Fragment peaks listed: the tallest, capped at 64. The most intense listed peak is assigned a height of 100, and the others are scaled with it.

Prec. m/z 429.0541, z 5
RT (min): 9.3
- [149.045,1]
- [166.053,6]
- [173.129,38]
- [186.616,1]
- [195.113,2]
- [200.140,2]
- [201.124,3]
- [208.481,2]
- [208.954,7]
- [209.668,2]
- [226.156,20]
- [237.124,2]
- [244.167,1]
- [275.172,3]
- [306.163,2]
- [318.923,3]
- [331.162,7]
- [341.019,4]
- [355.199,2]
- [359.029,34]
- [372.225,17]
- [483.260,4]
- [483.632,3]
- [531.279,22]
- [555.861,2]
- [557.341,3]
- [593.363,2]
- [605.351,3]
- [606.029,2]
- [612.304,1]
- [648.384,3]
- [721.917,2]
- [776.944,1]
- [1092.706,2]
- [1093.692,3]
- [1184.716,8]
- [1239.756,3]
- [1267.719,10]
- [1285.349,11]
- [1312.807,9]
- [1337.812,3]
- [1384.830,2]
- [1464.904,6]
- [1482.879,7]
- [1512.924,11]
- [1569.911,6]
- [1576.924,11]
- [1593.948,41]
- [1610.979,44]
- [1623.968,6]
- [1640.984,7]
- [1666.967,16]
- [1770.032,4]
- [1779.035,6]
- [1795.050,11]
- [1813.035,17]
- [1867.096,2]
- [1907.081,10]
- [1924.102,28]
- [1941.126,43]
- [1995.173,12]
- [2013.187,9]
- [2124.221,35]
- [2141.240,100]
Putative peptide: SLKSDKKRKLEAKQEPKQ (firm, 99%)
Modified residues: none | Molecular formula: C92H165N29O29 | Precursor mass error: +0.6 ppm | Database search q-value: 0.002 | Taxon: Homo sapiens | Observed mass: 2140.234 Da
Labelled peaks: a2 173.129, y3^2 186.616, internal AK 200.140, b2 201.124, internal PK 226.156, y2 275.172, y5-H2O^2 306.163, internal KSD 331.162, y3-NH3 355.199, y3 372.225, y4-H2O 483.260, b5 531.279, y5-NH3 612.304, b12 1384.830, y12 1482.879, b13 1512.924, y13-NH3 1593.948, y13 1610.979, b14-NH3 1623.968, b14 1640.984, b15 1770.032, y15 1813.035, b16 1867.096, y16-NH3 1924.102, y16 1941.126, b17 1995.173, p 2141.240

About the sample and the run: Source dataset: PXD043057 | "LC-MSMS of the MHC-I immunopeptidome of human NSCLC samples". The biological material was derived from Homo sapiens. Proteolytic digestion was not part of the sample preparation. MS used: orbitrap.